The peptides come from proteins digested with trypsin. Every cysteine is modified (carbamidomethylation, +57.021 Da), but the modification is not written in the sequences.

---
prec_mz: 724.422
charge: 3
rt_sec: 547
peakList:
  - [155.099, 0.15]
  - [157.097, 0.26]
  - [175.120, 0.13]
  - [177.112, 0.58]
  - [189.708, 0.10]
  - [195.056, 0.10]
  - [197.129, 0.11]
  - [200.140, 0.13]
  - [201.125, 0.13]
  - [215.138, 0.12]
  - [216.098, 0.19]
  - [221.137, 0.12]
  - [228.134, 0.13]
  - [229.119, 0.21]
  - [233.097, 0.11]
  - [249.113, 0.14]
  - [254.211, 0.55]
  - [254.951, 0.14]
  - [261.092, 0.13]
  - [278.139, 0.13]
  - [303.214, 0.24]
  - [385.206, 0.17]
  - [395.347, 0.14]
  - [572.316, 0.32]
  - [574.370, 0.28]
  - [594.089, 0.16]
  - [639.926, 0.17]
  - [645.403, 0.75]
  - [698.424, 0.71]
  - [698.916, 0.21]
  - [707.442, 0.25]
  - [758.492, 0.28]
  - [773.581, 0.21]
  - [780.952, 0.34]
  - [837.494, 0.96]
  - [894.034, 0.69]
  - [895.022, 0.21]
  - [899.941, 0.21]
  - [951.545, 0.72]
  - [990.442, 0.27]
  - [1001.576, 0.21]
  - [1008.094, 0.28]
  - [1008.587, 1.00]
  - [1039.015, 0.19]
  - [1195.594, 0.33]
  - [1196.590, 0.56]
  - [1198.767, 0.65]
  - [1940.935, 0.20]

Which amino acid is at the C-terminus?
R, arginine.

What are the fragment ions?
y1 = 175.120, y2 = 303.214, y5 = 574.370, y6 = 645.403, y7 = 758.492, y9 = 1001.576, y14(2+) = 780.952, y15(2+) = 837.494, y16(2+) = 894.034, y17(2+) = 951.545, y18(2+) = 1008.094, b2 = 157.097, b4 = 385.206

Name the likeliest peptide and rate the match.
* GVLDLLNFGLKNELASLAKR [very high, 99%]